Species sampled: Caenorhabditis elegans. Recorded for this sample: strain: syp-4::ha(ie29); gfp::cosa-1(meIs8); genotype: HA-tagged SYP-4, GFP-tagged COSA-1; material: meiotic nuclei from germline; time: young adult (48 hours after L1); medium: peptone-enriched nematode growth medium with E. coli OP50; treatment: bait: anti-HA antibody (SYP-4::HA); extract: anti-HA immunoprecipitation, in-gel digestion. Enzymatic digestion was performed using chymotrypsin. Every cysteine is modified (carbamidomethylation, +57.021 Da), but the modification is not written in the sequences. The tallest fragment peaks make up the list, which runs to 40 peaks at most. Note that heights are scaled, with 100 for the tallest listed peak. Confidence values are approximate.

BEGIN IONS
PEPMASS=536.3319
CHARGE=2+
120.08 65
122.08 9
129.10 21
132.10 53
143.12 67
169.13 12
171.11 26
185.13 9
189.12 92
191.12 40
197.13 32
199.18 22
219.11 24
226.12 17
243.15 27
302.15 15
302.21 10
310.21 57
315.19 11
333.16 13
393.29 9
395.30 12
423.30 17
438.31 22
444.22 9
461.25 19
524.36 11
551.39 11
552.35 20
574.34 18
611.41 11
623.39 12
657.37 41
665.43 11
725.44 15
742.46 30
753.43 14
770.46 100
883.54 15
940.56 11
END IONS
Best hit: FANKPVLIGL
Match confidence: 0.99
Modified residues: none
Calculated mass: 1070.6488 Da
Error: +0.4 ppm
Taxon: Caenorhabditis elegans
Observed mass: 1070.649 Da
Order taken from the database: F1-A2, P5-V6
Matched peaks: 120.08: immonium F, 132.10: y1, 169.13: int PV-CO, 171.11: y2-H2O, 189.12: y2, 191.12: a2, 197.13: int PV, 219.11: b2, 243.15: int NK, 302.21: y3, 310.21: int PVL, 333.16: b3, 423.30: int PVLI, 438.31: int KPVL, 444.22: b4-NH3, 461.25: b4, 611.41: y6, 657.37: b6, 742.46: a7, 753.43: b7-NH3, 770.46: b7, 883.54: b8, 940.56: b9